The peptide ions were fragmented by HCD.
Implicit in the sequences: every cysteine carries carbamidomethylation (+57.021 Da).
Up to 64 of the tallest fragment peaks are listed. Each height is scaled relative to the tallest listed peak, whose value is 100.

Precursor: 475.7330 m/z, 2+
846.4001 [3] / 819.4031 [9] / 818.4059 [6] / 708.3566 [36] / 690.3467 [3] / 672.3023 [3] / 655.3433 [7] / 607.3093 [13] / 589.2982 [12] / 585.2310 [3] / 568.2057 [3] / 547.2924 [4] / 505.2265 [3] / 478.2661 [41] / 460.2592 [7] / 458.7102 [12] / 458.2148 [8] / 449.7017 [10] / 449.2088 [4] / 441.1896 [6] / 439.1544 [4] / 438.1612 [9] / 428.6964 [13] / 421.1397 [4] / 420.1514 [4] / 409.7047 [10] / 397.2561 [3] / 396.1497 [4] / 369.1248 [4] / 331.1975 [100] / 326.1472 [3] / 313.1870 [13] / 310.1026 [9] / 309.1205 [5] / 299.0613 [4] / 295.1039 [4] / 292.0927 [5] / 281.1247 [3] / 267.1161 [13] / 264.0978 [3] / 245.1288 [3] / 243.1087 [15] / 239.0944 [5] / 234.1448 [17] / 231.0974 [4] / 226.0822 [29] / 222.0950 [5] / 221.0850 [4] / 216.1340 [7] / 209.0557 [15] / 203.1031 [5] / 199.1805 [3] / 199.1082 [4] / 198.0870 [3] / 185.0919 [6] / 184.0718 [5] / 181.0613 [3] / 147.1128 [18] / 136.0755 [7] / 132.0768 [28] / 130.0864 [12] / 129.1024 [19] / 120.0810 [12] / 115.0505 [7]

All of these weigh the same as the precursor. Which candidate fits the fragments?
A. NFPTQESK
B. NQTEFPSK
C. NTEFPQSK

(B)
How many b and y ions match? 2 for A, 7 for B and 2 for C.

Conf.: 0.99
Fragment ions:
- immonium F, 120.0810
- y1-H2O, 129.1024
- y1-NH3, 130.0864
- y1, 147.1128
- int PS, 185.0919
- int TE-CO, 203.1031
- y2-H2O, 216.1340
- b2-NH3, 226.0822
- int TE, 231.0974
- y2, 234.1448
- b2, 243.1087
- int FP, 245.1288
- y3-H2O, 313.1870
- b3-H2O, 326.1472
- y3, 331.1975
- y7-H2O²⁺, 409.7047
- y4-H2O, 460.2592
- y4, 478.2661
- y5-H2O, 589.2982
- y5, 607.3093
- y6-H2O, 690.3467
- y6, 708.3566
- y7-H2O, 818.4059